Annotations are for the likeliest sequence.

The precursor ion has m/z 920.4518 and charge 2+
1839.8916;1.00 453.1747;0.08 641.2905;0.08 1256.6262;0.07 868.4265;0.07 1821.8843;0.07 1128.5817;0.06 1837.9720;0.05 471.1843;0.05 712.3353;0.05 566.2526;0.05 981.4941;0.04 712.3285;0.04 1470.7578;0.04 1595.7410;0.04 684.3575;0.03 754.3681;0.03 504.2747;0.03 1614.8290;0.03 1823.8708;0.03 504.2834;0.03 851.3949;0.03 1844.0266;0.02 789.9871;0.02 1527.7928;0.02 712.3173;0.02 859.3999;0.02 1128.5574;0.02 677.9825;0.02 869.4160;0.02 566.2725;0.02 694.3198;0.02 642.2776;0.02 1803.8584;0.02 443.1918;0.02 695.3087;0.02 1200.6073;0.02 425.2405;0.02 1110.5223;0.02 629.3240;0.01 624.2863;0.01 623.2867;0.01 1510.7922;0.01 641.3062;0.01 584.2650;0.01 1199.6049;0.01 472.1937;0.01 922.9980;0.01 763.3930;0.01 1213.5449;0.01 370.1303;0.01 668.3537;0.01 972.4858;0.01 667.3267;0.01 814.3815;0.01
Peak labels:
y5	504.2747
y7 +SY	754.3681
y8 +N	868.4265
y9 +L	981.4941
y10 +F	1128.5574
y11 +A	1199.6049
y12 +G	1256.6262
y14 +TL	1470.7578
y15 +G	1527.7928
y16 +S	1614.8290
b4	370.1303
b5 +T	471.1843
b6 +L	584.2650
b7 +G	641.2905
b8 +A	712.3285
b9 +F	859.3999
b10 +L	972.4858
y8-17	851.3949
b5-18	453.1747
b6-18	566.2526
b7-18	623.2867
b8-18	694.3198
b8-17	695.3087
a5	443.1918
parent	1839.8916
y11 iso1	1200.6073
Possible peptides: {"[-17.0265]-QNSGTLGAFLNSYGDKGK": 0.99}
Modified residues: cyclisation to pyroglutamate on the N-terminus
Monoisotopic mass: 1838.8799 Da
Share of listed intensity explained: 73%
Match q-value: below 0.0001
Measured neutral mass: 1838.889 Da
Order taken from the database: Q1-N2, S12-Y13, G14-K18

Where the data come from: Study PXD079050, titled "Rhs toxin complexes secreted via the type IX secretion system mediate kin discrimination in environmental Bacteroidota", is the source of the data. Sample: Chryseobacterium nematophagum. Sample conditions: material: culture supernatant (secreted proteins); time: overnight culture; extract: TCA precipitation. Proteins were digested with trypsin. The instrument used was timsTOF HT.